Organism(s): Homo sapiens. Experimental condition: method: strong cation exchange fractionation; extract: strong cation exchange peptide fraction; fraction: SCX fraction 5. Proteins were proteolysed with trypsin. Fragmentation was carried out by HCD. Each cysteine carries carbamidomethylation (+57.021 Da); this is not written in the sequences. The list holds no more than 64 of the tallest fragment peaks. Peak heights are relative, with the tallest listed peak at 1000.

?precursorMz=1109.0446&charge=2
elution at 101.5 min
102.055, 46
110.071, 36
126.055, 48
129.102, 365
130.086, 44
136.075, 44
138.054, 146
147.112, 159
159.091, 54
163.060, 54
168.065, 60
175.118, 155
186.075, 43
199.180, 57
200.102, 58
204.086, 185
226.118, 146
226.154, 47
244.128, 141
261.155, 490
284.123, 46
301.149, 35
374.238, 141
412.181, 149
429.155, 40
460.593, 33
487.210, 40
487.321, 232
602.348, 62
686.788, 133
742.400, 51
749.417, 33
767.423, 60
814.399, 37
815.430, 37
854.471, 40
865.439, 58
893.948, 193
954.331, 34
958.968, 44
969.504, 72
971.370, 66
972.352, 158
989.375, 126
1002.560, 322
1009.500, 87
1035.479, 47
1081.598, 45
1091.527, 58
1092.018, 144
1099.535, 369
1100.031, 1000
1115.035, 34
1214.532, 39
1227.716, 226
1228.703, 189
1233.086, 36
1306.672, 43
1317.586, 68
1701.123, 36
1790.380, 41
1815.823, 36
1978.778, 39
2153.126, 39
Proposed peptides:
1) QATEGPCNMPKPGVFDLINK via the M+1 peak [0.90]
Modifications: only the fixed ones
Monoisotopic mass: 2215.0766 Da
Matched intensity: 63%
Source protein: Enoyl-CoA delta isomerase 2 (ECI2, O75521)
Protein's organism: Homo sapiens
Residues whose order the peaks leave open: Q1-A2, P6-M9, P10-K11, P12-V14
Peaks accounted for:
| m/z | ion |
|---|---|
| 147.112 | y1 |
| 261.155 | y2 |
| 374.238 | y3 |
| 487.321 | y4 |
| 602.348 | y5 |
| 749.417 | y6 |
| 1002.560 | y9 |
| 865.439 | y15²⁺ |
| 893.948 | y16²⁺ |
| 200.102 | b2 |
| 301.149 | b3 |
| 487.210 | b5 |
| 989.375 | b9 |
| 1214.532 | b11 |
| 1035.479 | b19²⁺ |
| 129.102 | y1-H2O |
| 130.086 | y1-NH3 |
| 244.128 | y2-NH3 |
| 284.123 | b3-NH3 |
| 412.181 | b4-H2O |
| 971.370 | b9-H2O |
| 972.352 | b9-NH3 |
| 1099.535 | precursor-H2O²⁺ |
| 1100.031 | precursor-NH3²⁺ |
| 226.154 | int PK |
| 429.155 | int GPCN |
| 102.055 | Imm-E |